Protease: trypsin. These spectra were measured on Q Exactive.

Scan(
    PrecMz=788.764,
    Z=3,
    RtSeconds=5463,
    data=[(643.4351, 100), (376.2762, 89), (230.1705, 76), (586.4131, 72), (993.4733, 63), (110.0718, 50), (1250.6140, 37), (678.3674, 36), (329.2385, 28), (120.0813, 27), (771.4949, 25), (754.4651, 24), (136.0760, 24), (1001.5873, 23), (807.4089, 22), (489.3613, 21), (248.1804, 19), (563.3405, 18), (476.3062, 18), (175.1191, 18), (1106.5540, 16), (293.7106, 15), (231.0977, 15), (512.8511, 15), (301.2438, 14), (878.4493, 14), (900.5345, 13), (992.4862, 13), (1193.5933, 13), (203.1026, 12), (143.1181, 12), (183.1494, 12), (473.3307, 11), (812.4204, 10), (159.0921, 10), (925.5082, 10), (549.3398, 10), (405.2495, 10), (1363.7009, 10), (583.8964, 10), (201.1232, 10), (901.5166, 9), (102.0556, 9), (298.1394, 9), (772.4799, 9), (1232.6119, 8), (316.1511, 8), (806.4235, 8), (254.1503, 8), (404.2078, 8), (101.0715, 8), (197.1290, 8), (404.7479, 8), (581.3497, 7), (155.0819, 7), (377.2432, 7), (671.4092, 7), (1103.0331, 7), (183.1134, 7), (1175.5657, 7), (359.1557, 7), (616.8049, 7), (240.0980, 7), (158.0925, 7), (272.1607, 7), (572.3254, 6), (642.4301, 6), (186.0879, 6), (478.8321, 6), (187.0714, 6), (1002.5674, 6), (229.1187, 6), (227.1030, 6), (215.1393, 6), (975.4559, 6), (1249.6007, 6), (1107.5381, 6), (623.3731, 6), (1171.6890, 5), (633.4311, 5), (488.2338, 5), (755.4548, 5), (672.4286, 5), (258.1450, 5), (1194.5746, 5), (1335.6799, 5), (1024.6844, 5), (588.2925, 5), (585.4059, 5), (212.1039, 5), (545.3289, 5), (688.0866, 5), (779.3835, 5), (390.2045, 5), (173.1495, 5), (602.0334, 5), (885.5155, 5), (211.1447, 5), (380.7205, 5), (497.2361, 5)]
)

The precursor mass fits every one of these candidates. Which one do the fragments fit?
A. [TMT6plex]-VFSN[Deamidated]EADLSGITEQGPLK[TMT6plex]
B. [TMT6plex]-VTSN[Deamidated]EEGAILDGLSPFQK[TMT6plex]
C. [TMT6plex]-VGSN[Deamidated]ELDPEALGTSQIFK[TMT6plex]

A, sequence [TMT6plex]-VFSN[Deamidated]EADLSGITEQGPLK[TMT6plex]. Match counts for b and y ions: 20 for A, 2 for B and 2 for C.

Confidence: confident
Fragment ions: 376.2762 (y1) | 489.3613 (y2) | 586.4131 (y3) | 293.7106 (y3²⁺) | 643.4351 (y4) | 771.4949 (y5) | 900.5345 (y6) | 1001.5873 (y7) | 1171.6890 (y9) | 329.2385 (b1) | 476.3062 (b2) | 563.3405 (b3) | 678.3674 (b4) | 807.4089 (b5) | 878.4493 (b6) | 993.4733 (b7) | 1106.5540 (b8) | 1193.5933 (b9) | 1250.6140 (b10) | 1363.7009 (b11) | 754.4651 (y5-NH3) | 545.3289 (b3-H2O) | 975.4559 (b7-H2O) | 1232.6119 (b10-H2O) | 301.2438 (a1) | 155.0819 (int(GP)) | 158.0925 (int(QG-CO)) | 183.1134 (int(LS-H2O)) | 183.1494 (int(PL-CO)) | 186.0879 (int(QG)) | 187.0714 (int(AD)) | 197.1290 (int(IT-H2O)) | 201.1232 (int(LS)) | 203.1026 (int(TE-CO)) | 211.1447 (int(PL)) | 215.1393 (int(IT)) | 229.1187 (int(DL)) | 231.0977 (int(TE)) | 254.1503 (int(GIT-H2O)) | 258.1450 (int(LSG)) | 272.1607 (int(GIT)) | 298.1394 (int(DLS-H2O)) | 316.1511 (int(DLS)) | 359.1557 (int(TEQ)) | 101.0715 (Imm-Q) | 102.0556 (Imm-E) | 120.0813 (Imm-F) | 230.1705 (tag ion)